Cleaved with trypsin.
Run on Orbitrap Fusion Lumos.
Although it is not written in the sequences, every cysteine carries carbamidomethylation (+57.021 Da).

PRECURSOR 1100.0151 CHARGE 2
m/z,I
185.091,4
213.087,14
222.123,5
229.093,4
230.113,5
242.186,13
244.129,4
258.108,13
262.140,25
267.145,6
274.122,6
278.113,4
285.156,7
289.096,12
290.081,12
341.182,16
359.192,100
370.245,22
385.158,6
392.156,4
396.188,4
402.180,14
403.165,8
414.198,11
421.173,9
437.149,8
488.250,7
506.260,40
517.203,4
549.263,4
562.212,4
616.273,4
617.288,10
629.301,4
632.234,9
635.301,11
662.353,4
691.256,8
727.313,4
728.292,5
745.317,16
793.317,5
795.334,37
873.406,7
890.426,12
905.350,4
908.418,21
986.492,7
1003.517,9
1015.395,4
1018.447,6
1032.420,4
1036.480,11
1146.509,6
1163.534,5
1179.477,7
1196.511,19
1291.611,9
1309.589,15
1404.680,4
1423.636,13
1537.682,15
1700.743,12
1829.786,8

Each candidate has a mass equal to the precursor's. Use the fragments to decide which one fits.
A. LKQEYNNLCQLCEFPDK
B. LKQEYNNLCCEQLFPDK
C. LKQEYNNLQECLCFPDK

Answer: A, LKQEYNNLCQLCEFPDK. For the b and y ions, the match counts are 20 for A, 16 for B and 14 for C.

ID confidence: 99%
Assigned peaks:
- 185.091: int PD-28
- 213.087: int PD
- 229.093: int NN
- 230.113: int QE-28
- 242.186: b2
- 244.129: y2-18
- 258.108: int QE
- 262.140: y2
- 274.122: int LC
- 278.113: int YN
- 289.096: int CQ
- 290.081: int CE
- 341.182: y3-18
- 359.192: y3
- 370.245: b3
- 392.156: int YNN
- 402.180: int LCQ
- 403.165: int LCE
- 421.173: int QEY
- 437.149: int CEF
- 488.250: y4-18
- 506.260: y4
- 549.263: int KQEY
- 562.212: int CQLC
- 617.288: y5-18
- 635.301: y5
- 662.353: b5
- 795.334: y6
- 873.406: b7-17
- 890.426: b7
- 908.418: y7
- 986.492: b8-17
- 1003.517: b8
- 1036.480: y8
- 1179.477: y9-17
- 1196.511: y9
- 1291.611: b10
- 1309.589: y10
- 1404.680: b11
- 1423.636: y11
- 1537.682: y12
- 1700.743: y13
- 1829.786: y14